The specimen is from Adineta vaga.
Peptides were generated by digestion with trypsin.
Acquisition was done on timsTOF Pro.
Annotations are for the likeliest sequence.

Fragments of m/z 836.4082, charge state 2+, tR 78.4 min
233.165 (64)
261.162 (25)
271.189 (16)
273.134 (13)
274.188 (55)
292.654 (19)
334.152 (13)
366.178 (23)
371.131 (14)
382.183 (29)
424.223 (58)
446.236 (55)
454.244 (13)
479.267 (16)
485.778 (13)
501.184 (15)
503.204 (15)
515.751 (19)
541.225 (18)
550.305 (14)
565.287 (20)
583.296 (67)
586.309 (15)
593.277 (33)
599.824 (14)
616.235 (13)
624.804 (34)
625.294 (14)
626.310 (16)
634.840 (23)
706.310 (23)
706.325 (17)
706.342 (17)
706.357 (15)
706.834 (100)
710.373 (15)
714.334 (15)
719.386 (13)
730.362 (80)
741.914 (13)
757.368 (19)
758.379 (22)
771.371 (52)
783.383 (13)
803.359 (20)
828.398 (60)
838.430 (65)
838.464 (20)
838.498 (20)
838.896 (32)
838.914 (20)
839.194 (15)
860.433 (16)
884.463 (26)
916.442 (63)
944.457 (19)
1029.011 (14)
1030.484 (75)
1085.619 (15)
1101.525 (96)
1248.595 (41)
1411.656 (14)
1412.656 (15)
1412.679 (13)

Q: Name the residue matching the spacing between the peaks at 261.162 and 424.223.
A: The peaks are 163.061 apart, matching tyrosine (Y) with residue mass 163.063.

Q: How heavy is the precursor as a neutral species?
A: Applying (m/z − 1.00728) × 2 yields 1670.802 Da.

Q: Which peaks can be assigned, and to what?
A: y2 +VR = 274.188; y4 +GD = 446.236; y5 +H = 583.296; y6 +F = 730.362; y7 +W = 916.442; y8 +N = 1030.484; y8^2 = 515.751; y9 +A = 1101.525; y10 +F = 1248.595; y10^2 = 624.804; y11 +Y = 1411.656; y11^2 = 706.325; b2 +FL = 261.162; b3 +Y = 424.223; y5-18 = 565.287; a2 = 233.165; y11+i = 1412.656

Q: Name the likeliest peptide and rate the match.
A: FLYFANWFHGDVR - very high, 99%

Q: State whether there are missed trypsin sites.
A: Missed sites: 0.

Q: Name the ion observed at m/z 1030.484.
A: The peak at m/z 1030.484 comes from y8, that is, the last 8 residues (NWFHGDVR), charge 1+.

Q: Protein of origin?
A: Methanethiol oxidase (XAT740_LOCUS21598, A0A814TPW3, Adineta ricciae), residues 320 to 332 (not unique: other genes encoding it, 1).